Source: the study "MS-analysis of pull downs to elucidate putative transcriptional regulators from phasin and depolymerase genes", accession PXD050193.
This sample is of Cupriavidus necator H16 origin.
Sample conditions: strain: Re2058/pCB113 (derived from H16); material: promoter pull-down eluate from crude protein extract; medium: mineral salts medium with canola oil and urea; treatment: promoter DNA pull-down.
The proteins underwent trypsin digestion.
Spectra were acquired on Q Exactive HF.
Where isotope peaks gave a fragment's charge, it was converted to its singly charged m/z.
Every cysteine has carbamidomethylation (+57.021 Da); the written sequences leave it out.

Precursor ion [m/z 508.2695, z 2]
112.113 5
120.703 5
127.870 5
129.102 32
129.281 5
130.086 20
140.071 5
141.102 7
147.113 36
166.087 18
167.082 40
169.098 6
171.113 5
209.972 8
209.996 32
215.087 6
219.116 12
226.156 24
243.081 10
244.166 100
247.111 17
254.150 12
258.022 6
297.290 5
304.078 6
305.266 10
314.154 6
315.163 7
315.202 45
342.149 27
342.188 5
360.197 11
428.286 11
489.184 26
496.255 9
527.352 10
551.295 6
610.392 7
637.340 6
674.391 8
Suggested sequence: (pyro)-QMVM(ox)VLAPK
Chance of being right: 99%
Elemental formula: C45H78N10O12S2 | Calculated monoisotopic mass: 1014.5242 Da | Error: +0.2 ppm | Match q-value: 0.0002 | Protein match: Translation initiation factor IF-3 (infC, A0AAE5ZCV1) | Species: Cupriavidus necator | Observed mass: 1014.524 Da
Explained peaks: 244.166 is y2; 315.202 is y3; 147.113 is y1; 129.102 is y1-18; 342.149 is b3; 489.184 is b4; 226.156 is y2-18; 130.086 is y1-17; 247.111 is internal VM(ox); 219.116 is internal VM(ox)-28; 428.286 is y4; 360.197 is internal M(ox)VL; 527.352 is y5; 243.081 is b2; 674.391 is y6; 141.102 is internal AP-28; 610.392 is y6-64; 169.098 is internal AP; 637.340 is b6-64; 215.087 is a2; 314.154 is a3